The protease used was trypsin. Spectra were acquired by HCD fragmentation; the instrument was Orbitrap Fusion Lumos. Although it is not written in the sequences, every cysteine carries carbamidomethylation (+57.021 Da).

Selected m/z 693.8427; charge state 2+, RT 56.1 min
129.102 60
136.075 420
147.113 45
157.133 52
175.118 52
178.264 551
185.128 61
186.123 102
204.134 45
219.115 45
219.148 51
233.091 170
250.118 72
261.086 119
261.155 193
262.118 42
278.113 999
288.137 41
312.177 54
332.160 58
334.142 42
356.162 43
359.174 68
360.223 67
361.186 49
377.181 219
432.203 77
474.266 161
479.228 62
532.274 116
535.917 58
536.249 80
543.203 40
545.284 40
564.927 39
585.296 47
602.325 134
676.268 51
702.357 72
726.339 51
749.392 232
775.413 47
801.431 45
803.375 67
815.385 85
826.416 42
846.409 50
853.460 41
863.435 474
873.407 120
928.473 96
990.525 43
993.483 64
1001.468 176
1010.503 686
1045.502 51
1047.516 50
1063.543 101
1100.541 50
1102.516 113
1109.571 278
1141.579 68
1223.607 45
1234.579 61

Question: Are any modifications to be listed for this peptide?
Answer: No modifications to list.

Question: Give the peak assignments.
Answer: 147.113 is y1, 204.134 is y2, 261.155 is y3, 360.223 is y4, 474.266 is y5, 602.325 is y6, 749.392 is y7, 863.435 is y8, 1010.503 is y9, 1109.571 is y10, 1223.607 is y11, 278.113 is b2, 377.181 is b3, 129.102 is y1-H2O, 186.123 is y2-H2O, 585.296 is y6-NH3, 846.409 is y8-NH3, 993.483 is y9-NH3, 261.086 is b2-NH3, 359.174 is b3-H2O, 250.118 is a2, 262.118 is internal FN, 361.186 is internal NVF, 136.075 is immonium Y

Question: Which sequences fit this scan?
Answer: YNVFNFQNVGGK [99%]
Likely co-fragmented peptide: VGMVQFSTSEFR, charge 2, m/z 694.34; its peaks: 175.118 is y1, 288.137 is b3, 726.339 is y6, 873.407 is y7, 1001.468 is y8, 1100.541 is y9